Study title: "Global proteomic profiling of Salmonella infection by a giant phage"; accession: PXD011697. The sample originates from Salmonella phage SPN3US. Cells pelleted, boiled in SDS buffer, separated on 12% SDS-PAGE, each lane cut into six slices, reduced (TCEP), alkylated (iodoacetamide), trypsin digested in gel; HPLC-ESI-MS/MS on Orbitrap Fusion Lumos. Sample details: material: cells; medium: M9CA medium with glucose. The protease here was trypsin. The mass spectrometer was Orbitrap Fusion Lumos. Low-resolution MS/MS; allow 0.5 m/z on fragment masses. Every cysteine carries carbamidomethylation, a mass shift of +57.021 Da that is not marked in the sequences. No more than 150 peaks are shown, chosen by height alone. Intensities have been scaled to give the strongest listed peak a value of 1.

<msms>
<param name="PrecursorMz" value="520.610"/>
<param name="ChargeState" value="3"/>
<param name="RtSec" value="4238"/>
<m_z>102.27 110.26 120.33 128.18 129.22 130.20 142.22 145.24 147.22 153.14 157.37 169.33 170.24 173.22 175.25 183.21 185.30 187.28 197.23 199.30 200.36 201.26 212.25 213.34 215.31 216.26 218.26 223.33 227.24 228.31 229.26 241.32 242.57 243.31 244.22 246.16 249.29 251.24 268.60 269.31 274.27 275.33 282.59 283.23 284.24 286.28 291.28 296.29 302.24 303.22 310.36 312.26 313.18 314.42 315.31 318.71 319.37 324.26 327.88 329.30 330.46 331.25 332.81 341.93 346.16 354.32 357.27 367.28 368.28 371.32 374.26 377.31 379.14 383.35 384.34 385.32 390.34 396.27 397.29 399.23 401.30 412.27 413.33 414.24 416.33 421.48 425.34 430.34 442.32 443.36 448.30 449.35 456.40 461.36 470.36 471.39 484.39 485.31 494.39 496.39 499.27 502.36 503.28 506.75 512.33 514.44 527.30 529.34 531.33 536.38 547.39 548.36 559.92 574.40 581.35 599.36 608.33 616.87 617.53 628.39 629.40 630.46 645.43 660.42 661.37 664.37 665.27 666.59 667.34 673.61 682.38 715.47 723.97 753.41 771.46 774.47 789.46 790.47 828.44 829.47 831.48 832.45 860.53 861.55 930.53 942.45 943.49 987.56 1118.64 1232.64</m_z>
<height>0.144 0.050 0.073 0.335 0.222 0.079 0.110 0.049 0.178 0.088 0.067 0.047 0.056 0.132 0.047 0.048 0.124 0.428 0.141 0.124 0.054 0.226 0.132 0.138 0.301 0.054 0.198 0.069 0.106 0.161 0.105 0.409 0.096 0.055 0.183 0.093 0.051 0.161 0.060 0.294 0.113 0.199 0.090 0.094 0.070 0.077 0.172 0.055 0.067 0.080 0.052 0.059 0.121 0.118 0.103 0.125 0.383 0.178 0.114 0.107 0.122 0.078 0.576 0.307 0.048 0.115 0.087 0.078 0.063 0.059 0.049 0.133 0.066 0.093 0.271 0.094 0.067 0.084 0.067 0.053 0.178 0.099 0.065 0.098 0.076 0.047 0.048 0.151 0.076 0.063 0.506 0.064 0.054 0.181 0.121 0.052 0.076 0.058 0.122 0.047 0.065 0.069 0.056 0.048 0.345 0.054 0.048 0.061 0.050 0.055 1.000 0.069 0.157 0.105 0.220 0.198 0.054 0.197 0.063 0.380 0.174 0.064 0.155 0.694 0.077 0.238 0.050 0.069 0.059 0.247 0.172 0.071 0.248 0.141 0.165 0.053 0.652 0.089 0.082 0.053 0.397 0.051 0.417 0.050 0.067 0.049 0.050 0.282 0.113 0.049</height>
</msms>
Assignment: [+42.0106]-LIDQSTAEIVETAK
Conf.: 50%
Annotated peaks:
547.39 y5
660.42 y6
789.46 y7
448.30 y4
860.53 y8
241.32 a2
319.37 y3
512.33 b4
128.18 a1
269.31 b2
384.34 b3
581.35 b5-H2O
218.26 y2
599.36 b5
147.22 y1
682.38 b6-H2O
771.46 b7
251.24 b2-H2O
753.41 b7-H2O
377.31 b7-H2O(2+)
274.27 y5(2+)
385.32 b3 M+1
790.47 y7 M+1
661.37 y6 M+1
548.36 y5 M+1
302.24 y3-NH3
449.35 y4 M+1
529.34 y5-H2O
861.55 y8 M+1